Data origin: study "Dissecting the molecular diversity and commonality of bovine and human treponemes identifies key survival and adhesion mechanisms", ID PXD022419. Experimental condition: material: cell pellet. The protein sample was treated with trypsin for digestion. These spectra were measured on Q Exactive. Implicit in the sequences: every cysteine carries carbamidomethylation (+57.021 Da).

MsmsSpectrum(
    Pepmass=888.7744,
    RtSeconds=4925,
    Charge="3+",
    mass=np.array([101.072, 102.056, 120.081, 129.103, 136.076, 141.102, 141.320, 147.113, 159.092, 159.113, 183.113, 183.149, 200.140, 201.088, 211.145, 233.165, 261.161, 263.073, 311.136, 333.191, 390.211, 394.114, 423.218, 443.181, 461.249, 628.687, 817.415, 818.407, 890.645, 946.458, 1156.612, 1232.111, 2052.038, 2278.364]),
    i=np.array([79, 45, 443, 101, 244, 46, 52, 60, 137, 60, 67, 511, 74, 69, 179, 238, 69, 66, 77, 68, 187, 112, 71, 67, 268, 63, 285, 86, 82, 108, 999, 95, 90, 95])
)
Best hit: LFEAQM(ox)MDLSVNIPLEGALDAGWK [tentative, 45%]; LFEAQMM(ox)DLSVNIPLEGALDAGWK [tentative, 45%]
The peaks do not settle the modification site.
Peak annotations for the first candidate:
* 101.072 = imm. Q
* 102.056 = imm. E
* 120.081 = imm. F
* 129.103 = y1-H2O
* 147.113 = y1
* 159.092 = imm. W
* 183.149 = int IP-CO
* 201.088 = int EA
* 211.145 = int IP
* 233.165 = a2
* 261.161 = b2
* 333.191 = y2
* 390.211 = y3
* 461.249 = y4
* 817.415 = y8
* 946.458 = y9
* 1156.612 = y11